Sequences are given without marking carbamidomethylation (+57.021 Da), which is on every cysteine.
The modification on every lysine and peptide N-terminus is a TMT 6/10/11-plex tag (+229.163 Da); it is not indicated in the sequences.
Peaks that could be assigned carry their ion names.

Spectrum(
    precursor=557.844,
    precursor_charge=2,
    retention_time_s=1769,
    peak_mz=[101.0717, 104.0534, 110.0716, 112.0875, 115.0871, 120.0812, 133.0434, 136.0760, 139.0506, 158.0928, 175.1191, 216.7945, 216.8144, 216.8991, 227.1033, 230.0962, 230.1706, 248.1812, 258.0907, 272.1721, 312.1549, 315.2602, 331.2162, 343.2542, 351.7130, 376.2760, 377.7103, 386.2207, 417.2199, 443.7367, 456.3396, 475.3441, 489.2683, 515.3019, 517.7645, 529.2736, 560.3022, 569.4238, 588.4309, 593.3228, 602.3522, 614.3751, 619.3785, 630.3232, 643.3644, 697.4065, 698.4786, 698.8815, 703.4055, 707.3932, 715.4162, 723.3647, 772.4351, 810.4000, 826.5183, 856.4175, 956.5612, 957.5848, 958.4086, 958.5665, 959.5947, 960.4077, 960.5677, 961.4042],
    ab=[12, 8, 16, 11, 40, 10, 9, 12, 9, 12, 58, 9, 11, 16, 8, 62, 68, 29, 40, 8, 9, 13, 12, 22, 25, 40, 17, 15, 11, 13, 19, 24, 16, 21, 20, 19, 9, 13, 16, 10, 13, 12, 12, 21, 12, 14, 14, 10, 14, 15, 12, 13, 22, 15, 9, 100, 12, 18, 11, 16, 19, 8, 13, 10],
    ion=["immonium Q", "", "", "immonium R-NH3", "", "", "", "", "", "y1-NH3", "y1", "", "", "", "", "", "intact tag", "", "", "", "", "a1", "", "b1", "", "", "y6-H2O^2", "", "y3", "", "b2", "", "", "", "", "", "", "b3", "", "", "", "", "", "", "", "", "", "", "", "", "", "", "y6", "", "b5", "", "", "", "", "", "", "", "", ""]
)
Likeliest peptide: ILIEQNR (95%)
Modified residues: only the fixed ones; Formula: C46[13C]4H88N13[15N]O14; Calculated mass: 1113.6709 Da; Intensity explained: 24%; Cleavages seen: 6 of 6; Observed mass: 1113.673 Da; Order not shown by the fragments: none

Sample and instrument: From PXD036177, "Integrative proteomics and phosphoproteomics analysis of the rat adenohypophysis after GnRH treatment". This one is from Rattus norvegicus. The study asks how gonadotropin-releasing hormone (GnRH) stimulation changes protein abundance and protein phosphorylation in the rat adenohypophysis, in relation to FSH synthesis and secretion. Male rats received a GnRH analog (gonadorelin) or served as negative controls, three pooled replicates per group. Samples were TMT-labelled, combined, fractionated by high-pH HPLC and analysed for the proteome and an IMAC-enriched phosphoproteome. Recorded for this sample: material: adenohypophysis; multiplexed conditions: negative control and GnRH (gonadorelin) treated. For digestion, trypsin was used. MS instrument: Q Exactive HF | fragmentation: HCD.